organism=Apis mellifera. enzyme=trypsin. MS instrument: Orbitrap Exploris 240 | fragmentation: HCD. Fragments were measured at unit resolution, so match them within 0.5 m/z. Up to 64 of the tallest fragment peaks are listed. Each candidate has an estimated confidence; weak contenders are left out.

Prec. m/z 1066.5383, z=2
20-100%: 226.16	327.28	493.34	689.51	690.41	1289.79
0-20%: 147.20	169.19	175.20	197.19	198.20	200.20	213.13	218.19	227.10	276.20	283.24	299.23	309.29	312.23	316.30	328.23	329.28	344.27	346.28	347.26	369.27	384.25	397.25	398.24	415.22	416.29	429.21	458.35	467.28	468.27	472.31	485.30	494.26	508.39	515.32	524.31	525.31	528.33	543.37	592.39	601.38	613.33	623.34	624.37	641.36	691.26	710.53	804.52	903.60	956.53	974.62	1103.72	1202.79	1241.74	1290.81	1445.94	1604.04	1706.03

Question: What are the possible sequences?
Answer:
1. AMPQTGTGVSVEAVDPVFQAK (very strong)

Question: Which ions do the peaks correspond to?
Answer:
147.20 → y1
218.19 → y2
346.28 → y3
493.34 → y4
592.39 → y5
689.51 → y6
804.52 → y7
903.60 → y8
974.62 → y9
1103.72 → y10
1202.79 → y11
1289.79 → y12
1445.94 → y14
1604.04 → y16
200.20 → y2-H2O
329.28 → y3-NH3
543.37 → y10-H2O++
283.24 → b3-NH3
175.20 → a2
494.26 → y4 isotope
690.41 → y6 isotope
1290.81 → y12 isotope

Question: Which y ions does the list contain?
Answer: y1, y2, y3, y4, y5, y6, y7, y8, y9, y10, y11, y12, y14 and y16.